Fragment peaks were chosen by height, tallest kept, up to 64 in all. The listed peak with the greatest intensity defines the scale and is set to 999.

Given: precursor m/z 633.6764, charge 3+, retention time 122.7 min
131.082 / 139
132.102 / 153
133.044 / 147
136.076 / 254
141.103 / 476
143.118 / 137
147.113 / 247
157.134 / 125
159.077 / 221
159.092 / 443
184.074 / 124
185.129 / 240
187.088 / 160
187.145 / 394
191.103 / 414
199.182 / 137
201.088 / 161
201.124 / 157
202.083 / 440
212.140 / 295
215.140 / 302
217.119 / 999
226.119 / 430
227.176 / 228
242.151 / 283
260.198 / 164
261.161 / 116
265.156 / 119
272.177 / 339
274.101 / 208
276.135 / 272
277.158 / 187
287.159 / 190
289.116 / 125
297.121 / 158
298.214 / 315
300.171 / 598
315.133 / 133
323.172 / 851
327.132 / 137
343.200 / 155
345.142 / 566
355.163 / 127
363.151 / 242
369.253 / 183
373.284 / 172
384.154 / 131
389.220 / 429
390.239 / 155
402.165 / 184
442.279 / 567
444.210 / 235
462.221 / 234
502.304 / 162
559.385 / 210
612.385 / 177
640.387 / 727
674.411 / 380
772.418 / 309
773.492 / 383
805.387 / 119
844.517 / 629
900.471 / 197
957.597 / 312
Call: SAVDATVEILQC(cam)GIPVAR
P(correct): 0.90
Modifications: carbamidomethylation on C12
Elemental formula: C81H139N23O27S
Calculated mass: 1897.9931 Da
Mass error: +7.5 ppm
Share of listed intensity explained: 12%
Backbone bonds with an ion: 6 of 17
Protein match: Probable D-lactate dehydrogenase, mitochondrial (NEMVEDRAFT_v1g173328, A7SQV7)
Order not fixed by the main ion series: S1-A2, V3-A5, T6-L10, G13-I14, P15-R18
Assignments: y4 (442.28) | y6 (612.39) | y7 (772.42) | y8 (900.47) | b2 (159.08) | b5 (444.21) | b4-H2O (355.16) | a2 (131.08) | C(cam) immonium (133.04)

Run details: The sample was taken from Nematostella vectensis. Sample details: material: whole polyps (3 females pooled); strain: North Carolina population; treatment: control (20 °C, normal conditions). enzyme=trypsin. How were the spectra acquired? On Q Exactive, using HCD.